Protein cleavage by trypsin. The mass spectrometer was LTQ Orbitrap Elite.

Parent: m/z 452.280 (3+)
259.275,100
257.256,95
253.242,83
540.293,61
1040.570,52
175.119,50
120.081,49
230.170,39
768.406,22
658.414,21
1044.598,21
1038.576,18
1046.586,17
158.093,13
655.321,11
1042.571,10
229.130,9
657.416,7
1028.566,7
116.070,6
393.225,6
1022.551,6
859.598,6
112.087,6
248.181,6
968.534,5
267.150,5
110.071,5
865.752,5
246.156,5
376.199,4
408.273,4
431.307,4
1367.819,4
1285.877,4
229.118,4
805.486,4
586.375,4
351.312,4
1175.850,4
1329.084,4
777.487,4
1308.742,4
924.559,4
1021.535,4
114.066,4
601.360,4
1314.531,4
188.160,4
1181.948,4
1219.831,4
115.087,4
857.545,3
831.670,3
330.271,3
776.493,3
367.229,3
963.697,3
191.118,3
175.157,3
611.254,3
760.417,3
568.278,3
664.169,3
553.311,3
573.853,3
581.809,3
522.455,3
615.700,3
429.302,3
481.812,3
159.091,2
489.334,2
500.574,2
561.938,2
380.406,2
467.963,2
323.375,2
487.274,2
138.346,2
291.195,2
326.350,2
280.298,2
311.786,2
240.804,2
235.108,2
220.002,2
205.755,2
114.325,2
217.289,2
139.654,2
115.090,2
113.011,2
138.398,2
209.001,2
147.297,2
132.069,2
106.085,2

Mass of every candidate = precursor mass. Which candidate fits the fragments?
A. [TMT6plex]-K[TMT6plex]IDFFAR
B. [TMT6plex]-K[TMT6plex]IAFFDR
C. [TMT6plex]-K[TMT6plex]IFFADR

A, which is [TMT6plex]-K[TMT6plex]IDFFAR.

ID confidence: 99%
Fragment assignments: 175.12 y1; 246.16 y2; 393.23 y3; 540.29 y4; 655.32 y5; 768.41 y6; 408.27 b3^2; 481.81 b4^2; 158.09 y1-17; 229.13 y2-17; 376.20 y3-17; 112.09 immonium R-17; 120.08 immonium F; 230.17 tag ion